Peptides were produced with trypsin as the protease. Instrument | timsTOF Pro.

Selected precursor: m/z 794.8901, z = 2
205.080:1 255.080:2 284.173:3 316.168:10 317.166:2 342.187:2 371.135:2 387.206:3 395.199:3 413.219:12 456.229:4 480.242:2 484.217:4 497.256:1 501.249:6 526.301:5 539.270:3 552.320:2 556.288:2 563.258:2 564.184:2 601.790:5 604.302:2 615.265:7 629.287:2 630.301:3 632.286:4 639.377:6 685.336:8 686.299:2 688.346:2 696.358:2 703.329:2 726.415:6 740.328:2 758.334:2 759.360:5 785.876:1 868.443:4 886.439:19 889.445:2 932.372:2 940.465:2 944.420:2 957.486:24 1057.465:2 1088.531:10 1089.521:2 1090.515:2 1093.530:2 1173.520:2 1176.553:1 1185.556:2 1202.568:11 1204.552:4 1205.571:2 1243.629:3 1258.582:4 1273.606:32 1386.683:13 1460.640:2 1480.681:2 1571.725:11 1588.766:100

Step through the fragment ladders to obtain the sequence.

The neutral mass of the precursor (m/z 794.8901, 2+) is 1587.766 Da.

y ladder, read from the C-terminal end, beginning with water plus a proton (19.018):
y2 284.173: +265.155 = a gap (could be H + K, in either order)
y3 413.219: +129.046 = E
y4 526.301: +113.082 = L/I
y5 639.377: +113.076 = L/I
y6 726.415: +87.038 = S
y7 886.439: +160.024 = C(+57.02)
y8 957.486: +71.047 = A
y9 1088.531: +131.045 = M
y10 1202.568: +114.037 = N
y11 1273.606: +71.038 = A
y12 1386.683: +113.077 = L/I
The whole peptide (MH+) lies 202.09 above the last y ion, matching a gap (could be A + M, or T + T, in either order)

For the b series, read from the N-terminus and start from a proton (1.007):
b? 316.168: +315.161 = a stretch of undetermined residues
b? 387.206: +71.038 = A
b? 501.249: +114.043 = N
b? 632.286: +131.037 = M
b? 703.329: +71.043 = A
b? 1176.553: +473.224 = a stretch of undetermined residues
MH+ less water exceeds the last b ion by 394.21, corresponding to a stretch of undetermined residues

Sequence with mass gaps: (202.09 Da)LANMAC(+57.02)SLLE(265.155 Da). Any L could be I.

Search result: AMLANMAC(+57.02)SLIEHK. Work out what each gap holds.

The gap of 202.09 is AM, calculated 202.078.
The gap of 265.155 is HK, calculated 265.154.
Whole peptide: calculated 1587.757 Da, measured 1587.766.

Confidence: 99%
Interpreted peaks: y2 (284.173) | b3 (316.168) | b4 (387.206) | y3-H2O (395.199) | y3 (413.219) | b5-NH3 (484.217) | b5 (501.249) | y4 (526.301) | y10^2 (601.790) | b6-NH3 (615.265) | b6 (632.286) | y5 (639.377) | y12-NH3^2 (685.336) | b7-NH3 (686.299) | b7 (703.329) | y6 (726.415) | y13^2 (759.360) | p-H2O^2 (785.876) | y7-H2O (868.443) | y7 (886.439) | b9-H2O (932.372) | y8-NH3 (940.465) | y8 (957.486) | y9 (1088.531) | b11 (1176.553) | y10-NH3 (1185.556) | y10 (1202.568) | y11 (1273.606) | y12 (1386.683) | p (1588.766)